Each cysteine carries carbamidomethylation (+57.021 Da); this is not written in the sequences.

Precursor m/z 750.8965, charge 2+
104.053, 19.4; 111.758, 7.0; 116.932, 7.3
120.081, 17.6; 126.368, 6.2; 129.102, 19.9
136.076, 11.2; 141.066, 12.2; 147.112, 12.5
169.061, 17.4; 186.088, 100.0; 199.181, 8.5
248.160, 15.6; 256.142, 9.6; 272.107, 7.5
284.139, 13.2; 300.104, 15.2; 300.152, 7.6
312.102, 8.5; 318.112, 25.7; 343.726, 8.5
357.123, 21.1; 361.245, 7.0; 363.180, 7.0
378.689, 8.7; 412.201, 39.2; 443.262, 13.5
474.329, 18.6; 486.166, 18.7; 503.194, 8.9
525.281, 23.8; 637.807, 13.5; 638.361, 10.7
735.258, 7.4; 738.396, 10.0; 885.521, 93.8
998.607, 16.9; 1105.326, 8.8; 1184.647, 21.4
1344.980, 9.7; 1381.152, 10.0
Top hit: ANMGEIPWQLLTK
Probability correct: 0.99
Modifications: none
Formula: C68H109N17O19S
Precursor error: -1.5 ppm
Share of listed intensity explained: 70%
Bonds covered: 7 of 12
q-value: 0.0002
Protein match: Mannan-binding lectin serine protease 2 (LOC106597909, A0A1S3QWE3)
Residues: 439-451
Organism: Salmo salar
Measured neutral mass: 1499.778 Da
Matched peaks: 186.09 (b(2)); 885.52 (y(7)); 412.20 (int PWQ); 318.11 (int MGE); 525.28 (int IPWQ); 357.12 (b(4)-NH3); 129.10 (y(1)-H2O); 104.05 (immonium M); 486.17 (b(5)-NH3); 474.33 (y(4)); 169.06 (b(2)-NH3); 998.61 (y(8)); 248.16 (y(2)); 300.10 (b(3)-NH3); 443.26 (y(7)^2); 284.14 (int PW); 147.11 (y(1)); 503.19 (b(5)); 361.25 (y(3))

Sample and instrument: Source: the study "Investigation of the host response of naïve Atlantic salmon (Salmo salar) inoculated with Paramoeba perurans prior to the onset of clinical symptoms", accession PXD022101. Species of origin: Salmo salar. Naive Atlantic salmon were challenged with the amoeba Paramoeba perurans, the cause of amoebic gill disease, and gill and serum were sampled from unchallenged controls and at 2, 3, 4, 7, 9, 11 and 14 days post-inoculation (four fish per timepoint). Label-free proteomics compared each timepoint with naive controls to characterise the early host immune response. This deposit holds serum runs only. Conditions of this sample: material: blood serum. Enzyme: trypsin. Spectra were recorded on Q Exactive using HCD fragmentation.